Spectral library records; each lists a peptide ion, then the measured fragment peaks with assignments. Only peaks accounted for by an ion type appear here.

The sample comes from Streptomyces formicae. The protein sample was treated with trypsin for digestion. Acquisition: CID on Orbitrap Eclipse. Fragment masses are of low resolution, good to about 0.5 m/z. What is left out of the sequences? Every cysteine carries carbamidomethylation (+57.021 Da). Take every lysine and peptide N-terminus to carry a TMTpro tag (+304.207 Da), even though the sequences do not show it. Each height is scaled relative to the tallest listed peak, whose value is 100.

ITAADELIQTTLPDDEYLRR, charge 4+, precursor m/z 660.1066
BEGIN PEAKS
(418.3, 9.2) "b1"
(503.3, 10.7) "y12(3+)"
(509.8, 100.0) "b7(2+)"
(532.3, 16.4) "y8(2+)"
(540.6, 8.9) "y13(3+)"
(566.4, 73.2) "b8(2+)"
(578.5, 9.0) "y14(3+)"
(588.8, 17.4) "y9(2+)"
(590.4, 25.2) "b3"
(639.3, 50.0) "y10(2+)"
(643.4, 42.3) "b4-18"
(680.9, 26.3) "b10(2+) or y11-18(2+)"
(689.9, 43.4) "y11(2+)"
(736.3, 14.4) "y5"
(753.9, 86.3) "y12(2+)"
(810.4, 60.6) "y13(2+)"
(866.9, 15.8) "y14(2+)"
(905.6, 45.4) "b6"
(906.6, 14.8) "b6 isotope"
(1018.6, 29.7) "b7"
(1019.5, 11.8) "b7 isotope"
(1131.7, 7.2) "b8"
END PEAKS
Estimated probability: 99%